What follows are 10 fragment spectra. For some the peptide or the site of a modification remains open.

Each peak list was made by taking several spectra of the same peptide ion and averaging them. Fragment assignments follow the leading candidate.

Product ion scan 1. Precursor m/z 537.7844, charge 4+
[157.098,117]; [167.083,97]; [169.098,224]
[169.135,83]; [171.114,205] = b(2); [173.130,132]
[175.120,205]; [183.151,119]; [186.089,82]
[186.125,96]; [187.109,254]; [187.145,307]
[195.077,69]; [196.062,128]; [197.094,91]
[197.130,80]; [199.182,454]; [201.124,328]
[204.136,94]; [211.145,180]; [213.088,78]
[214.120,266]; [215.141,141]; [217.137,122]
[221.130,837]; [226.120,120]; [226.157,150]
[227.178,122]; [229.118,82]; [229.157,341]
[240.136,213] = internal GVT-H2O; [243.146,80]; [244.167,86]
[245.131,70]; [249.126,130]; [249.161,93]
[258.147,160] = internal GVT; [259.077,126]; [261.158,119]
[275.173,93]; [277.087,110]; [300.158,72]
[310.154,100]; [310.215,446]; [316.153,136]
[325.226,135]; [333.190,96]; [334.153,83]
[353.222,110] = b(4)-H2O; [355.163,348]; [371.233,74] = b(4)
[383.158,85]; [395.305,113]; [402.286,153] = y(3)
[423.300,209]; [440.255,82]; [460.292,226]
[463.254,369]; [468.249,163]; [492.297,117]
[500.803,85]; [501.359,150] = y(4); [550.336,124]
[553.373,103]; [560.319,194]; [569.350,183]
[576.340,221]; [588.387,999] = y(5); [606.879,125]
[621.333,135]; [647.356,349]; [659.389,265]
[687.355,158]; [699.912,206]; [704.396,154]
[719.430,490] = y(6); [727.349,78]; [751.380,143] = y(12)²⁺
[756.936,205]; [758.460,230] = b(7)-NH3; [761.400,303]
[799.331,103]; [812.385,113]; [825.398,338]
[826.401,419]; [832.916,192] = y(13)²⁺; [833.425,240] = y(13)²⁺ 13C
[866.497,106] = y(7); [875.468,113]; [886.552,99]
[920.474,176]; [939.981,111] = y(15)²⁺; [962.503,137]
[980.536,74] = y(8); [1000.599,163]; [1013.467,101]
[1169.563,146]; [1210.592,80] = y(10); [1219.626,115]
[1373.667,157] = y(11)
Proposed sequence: IGVTIYKYDDNFMSVVRK
ID confidence: 99%
Bond coverage: 13 of 17

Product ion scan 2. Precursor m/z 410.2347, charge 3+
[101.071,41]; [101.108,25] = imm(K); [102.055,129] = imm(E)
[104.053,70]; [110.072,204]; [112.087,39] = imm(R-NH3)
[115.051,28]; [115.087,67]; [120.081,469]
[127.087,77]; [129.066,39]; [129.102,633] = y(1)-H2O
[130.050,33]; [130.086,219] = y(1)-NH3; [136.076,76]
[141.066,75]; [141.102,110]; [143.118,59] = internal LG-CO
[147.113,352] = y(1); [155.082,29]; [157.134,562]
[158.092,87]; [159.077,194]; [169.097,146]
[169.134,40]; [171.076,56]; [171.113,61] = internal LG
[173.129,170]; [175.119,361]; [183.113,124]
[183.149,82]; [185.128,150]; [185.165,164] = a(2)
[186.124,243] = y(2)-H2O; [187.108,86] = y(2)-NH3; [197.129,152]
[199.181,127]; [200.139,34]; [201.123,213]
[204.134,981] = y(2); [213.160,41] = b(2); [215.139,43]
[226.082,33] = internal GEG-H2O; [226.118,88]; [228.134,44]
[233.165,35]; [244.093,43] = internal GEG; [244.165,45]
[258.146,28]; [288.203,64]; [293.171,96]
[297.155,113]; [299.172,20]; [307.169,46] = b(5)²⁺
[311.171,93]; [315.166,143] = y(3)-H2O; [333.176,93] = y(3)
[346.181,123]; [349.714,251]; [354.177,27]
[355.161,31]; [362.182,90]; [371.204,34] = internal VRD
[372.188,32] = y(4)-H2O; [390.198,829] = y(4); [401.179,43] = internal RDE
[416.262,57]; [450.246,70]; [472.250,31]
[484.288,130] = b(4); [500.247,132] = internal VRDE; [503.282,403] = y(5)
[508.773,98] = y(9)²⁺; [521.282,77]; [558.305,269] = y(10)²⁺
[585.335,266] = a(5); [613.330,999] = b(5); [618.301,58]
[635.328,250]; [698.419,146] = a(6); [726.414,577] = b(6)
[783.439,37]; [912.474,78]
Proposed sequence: IVRDELLGEGK
ID confidence: 99%
Bond coverage: 9 of 10

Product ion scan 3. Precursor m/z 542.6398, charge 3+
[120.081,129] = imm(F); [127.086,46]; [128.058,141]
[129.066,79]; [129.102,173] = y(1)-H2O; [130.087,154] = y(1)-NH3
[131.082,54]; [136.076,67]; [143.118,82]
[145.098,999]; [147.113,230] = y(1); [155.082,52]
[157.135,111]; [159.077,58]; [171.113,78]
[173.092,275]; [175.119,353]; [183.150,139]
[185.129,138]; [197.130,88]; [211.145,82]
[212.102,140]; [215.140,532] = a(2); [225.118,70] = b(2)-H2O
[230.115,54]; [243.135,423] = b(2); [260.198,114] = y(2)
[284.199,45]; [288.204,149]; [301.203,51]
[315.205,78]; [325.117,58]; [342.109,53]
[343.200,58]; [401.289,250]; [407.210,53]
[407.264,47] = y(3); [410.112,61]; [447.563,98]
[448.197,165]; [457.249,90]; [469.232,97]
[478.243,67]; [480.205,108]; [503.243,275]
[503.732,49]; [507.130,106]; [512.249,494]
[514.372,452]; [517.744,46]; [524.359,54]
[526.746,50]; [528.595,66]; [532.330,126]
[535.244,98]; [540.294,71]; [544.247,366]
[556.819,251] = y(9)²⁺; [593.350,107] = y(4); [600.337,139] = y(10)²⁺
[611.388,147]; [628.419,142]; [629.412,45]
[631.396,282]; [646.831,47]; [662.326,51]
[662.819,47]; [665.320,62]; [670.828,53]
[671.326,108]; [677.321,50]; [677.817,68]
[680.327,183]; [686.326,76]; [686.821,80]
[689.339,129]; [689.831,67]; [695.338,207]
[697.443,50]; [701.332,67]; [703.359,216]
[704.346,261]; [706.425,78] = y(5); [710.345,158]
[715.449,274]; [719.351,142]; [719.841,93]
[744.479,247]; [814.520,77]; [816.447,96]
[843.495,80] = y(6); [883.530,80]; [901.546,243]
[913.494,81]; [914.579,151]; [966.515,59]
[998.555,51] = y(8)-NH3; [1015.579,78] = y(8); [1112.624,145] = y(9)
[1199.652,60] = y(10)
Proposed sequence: IELASPTAHIWFLK
ID confidence: 99%
Bond coverage: 10 of 13

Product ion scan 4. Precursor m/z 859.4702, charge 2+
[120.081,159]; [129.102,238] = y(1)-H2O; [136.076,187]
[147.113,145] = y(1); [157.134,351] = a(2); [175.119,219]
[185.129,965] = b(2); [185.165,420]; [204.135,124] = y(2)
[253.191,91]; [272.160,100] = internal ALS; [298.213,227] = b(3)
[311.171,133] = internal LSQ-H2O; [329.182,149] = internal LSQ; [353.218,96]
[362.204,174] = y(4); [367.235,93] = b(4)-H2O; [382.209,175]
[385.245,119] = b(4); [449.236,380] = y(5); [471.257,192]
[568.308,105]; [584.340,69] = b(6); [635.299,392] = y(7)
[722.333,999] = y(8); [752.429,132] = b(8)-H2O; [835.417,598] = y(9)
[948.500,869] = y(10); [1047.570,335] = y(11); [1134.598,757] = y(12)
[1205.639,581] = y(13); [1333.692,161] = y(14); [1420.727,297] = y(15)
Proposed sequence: IALSQASVLISGESGTGK
ID confidence: 99%
Bond coverage: 14 of 17

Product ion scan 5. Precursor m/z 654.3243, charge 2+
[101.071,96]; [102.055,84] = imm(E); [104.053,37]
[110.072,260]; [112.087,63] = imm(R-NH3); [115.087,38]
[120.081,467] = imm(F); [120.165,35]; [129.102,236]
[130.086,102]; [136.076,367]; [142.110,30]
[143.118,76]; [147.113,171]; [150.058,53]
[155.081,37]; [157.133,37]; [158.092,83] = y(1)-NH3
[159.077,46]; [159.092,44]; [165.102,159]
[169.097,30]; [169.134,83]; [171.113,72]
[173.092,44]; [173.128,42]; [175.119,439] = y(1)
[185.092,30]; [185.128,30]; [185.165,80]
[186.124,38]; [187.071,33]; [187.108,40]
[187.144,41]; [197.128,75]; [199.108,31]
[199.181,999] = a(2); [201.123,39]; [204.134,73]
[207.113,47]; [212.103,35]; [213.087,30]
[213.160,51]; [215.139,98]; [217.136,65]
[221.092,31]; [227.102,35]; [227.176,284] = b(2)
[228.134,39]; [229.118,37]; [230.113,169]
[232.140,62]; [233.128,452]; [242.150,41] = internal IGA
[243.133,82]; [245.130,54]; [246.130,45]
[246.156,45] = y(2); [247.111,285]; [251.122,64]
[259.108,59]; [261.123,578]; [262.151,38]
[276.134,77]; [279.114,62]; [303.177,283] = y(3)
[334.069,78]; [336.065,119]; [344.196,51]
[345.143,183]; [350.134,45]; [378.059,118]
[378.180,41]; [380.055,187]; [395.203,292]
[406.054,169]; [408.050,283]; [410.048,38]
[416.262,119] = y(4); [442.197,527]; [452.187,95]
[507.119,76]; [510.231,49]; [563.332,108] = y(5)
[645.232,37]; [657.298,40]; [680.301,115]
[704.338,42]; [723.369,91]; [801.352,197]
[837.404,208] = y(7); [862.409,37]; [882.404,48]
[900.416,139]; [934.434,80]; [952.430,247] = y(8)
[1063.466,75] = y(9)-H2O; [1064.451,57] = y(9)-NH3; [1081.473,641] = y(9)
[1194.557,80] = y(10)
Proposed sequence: IIEDNC[Carbamidomethyl]FIGAR
ID confidence: 99%
Bond coverage: 9 of 10

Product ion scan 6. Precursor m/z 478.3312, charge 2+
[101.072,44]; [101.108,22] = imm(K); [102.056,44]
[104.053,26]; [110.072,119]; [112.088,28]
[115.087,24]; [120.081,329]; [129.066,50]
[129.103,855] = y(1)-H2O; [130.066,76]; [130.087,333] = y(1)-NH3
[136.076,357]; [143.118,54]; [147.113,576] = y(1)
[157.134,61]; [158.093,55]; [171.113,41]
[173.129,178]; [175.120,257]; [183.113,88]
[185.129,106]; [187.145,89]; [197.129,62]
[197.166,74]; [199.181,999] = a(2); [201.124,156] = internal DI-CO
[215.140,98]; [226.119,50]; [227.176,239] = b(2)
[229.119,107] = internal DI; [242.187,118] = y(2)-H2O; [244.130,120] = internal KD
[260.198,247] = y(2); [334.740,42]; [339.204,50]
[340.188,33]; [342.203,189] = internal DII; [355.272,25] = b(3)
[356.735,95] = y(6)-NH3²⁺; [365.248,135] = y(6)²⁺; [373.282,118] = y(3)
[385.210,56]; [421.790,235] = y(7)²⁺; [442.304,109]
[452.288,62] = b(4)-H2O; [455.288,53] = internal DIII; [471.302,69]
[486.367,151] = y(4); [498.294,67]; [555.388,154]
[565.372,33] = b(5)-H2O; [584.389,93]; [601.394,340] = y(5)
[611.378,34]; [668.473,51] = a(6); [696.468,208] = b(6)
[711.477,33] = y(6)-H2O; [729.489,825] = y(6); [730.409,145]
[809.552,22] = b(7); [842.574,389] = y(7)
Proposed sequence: ILKDIIIK
ID confidence: 99%
Bond coverage: 7 of 7

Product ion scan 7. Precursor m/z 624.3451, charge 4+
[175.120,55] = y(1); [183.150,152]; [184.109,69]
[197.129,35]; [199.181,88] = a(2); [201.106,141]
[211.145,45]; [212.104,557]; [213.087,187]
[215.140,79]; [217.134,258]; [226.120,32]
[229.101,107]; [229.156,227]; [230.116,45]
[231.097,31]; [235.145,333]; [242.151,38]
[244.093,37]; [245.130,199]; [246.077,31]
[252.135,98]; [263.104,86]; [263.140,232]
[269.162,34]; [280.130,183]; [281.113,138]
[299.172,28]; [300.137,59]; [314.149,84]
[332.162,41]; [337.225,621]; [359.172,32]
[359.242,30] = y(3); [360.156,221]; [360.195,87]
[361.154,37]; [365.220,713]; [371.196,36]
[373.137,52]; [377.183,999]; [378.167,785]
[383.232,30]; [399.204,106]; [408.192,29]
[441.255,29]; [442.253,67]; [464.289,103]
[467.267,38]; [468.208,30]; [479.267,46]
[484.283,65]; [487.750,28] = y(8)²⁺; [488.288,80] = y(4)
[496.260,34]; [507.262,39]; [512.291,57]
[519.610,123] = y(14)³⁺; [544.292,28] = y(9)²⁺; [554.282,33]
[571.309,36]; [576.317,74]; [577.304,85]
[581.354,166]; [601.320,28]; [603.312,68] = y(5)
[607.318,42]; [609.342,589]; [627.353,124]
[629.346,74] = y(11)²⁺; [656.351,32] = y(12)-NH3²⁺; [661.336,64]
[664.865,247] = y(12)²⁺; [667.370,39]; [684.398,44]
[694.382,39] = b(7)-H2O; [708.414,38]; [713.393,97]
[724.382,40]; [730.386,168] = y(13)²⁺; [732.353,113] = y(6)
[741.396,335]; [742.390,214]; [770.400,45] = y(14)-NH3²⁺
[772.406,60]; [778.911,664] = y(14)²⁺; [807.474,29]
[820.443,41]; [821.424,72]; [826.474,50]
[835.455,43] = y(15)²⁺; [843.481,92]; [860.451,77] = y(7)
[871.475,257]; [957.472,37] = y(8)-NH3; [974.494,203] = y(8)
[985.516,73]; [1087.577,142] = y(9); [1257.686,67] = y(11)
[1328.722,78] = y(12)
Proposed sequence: IIDGAELLIPMAGLINKEDELAR
ID confidence: 99%
Bond coverage: 13 of 22

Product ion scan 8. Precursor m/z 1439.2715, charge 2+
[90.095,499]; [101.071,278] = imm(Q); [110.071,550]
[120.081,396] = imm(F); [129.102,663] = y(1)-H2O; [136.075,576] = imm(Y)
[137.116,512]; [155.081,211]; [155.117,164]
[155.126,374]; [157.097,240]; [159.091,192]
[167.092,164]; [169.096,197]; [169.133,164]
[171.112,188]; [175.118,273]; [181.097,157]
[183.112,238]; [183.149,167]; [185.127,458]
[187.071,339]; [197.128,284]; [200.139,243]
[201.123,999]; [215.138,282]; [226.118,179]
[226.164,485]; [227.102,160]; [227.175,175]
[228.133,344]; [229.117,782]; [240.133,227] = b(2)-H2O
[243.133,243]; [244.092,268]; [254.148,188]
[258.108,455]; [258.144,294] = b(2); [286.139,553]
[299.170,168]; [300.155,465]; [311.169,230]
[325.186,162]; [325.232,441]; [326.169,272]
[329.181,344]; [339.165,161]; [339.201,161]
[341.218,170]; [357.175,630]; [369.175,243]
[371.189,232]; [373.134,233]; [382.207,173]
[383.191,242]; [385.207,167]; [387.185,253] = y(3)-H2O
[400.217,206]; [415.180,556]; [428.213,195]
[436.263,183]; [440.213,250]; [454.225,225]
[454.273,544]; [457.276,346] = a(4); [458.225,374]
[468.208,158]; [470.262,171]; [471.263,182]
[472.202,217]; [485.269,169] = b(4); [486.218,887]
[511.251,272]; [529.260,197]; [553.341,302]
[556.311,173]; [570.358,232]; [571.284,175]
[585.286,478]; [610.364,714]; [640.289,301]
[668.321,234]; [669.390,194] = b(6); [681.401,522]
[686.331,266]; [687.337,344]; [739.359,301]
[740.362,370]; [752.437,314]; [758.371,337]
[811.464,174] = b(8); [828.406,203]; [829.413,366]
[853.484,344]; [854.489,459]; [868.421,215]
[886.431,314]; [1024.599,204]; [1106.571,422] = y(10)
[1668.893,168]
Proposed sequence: KENIIAAAQAGASGYVVKPFTAATLEEK
ID confidence: 60%
Close rivals: SIGPWQHFQMARMRALELARPLLR - 5%

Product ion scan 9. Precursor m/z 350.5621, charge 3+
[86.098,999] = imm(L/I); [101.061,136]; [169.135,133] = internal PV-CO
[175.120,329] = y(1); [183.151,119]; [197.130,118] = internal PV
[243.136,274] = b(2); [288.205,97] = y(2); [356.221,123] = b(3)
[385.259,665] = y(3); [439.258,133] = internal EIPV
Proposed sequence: IEIPVLPLR
ID confidence: 99%
Bond coverage: 5 of 8

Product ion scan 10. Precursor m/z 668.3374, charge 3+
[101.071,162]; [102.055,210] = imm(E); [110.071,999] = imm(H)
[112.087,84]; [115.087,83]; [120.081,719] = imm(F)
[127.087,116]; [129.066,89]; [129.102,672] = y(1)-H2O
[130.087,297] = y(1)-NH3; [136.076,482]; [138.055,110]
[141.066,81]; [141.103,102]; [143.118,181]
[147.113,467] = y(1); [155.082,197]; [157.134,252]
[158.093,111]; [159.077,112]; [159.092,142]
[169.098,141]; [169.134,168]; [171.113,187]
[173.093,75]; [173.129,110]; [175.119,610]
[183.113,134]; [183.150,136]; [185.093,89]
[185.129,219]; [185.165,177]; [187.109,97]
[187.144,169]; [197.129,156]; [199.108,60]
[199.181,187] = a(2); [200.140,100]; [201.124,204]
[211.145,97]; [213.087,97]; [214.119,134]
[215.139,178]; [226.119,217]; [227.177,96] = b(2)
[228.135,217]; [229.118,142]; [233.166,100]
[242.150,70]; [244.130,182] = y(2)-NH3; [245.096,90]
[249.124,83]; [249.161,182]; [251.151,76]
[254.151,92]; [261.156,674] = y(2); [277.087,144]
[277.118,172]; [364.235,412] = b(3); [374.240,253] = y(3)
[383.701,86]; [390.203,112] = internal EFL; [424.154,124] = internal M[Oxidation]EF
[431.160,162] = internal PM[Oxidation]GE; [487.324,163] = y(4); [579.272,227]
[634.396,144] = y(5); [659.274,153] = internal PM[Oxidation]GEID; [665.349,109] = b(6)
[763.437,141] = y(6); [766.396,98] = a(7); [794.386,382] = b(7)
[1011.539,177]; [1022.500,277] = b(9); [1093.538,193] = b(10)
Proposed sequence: IIHPM[Oxidation]GEIDAM[Oxidation]EFLINK
ID confidence: 99%
Bond coverage: 12 of 16

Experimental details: Derived from Escherichia coli. Note that fragmentation was by HCD.